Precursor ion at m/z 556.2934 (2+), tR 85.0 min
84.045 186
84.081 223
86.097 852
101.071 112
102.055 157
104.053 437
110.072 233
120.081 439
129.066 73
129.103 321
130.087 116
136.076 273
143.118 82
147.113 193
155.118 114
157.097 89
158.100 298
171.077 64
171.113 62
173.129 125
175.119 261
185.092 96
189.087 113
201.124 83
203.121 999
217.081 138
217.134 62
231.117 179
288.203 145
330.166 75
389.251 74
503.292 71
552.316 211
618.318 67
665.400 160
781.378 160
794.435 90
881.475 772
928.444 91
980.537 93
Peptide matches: {"MVSEIYLTR": "secure"}
Mods: none | Molecular formula: C49H82N12O15S | Share of listed intensity explained: 60% | Cleavages seen: 7 of 8 | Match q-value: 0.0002 | Measured neutral mass: 1110.572 Da
Peak identities:
y1 +R: 175.119
y3 +LT: 389.251
y4 +Y: 552.316
y5 +I: 665.400
y6 +E: 794.435
y7 +S: 881.475
y8 +V: 980.537
b2 +MV: 231.117
a2: 203.121
internal SE-CO: 189.087
internal SE: 217.081
internal SEI: 330.166
immonium E-H2O: 84.045
immonium L/I: 86.097
immonium E: 102.055
immonium M: 104.053
immonium Y: 136.076

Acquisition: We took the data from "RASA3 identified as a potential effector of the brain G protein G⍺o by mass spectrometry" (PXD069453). The sample material stems from Mus musculus. Conditions of this sample: material: whole brain lysate immunoprecipitate; treatment: anti-Gαo IP, GDP; dose: 100 µM nucleotide; extract: gel plug in-gel tryptic digest. Proteins were digested with trypsin. Instrument of acquisition: Q Exactive Plus.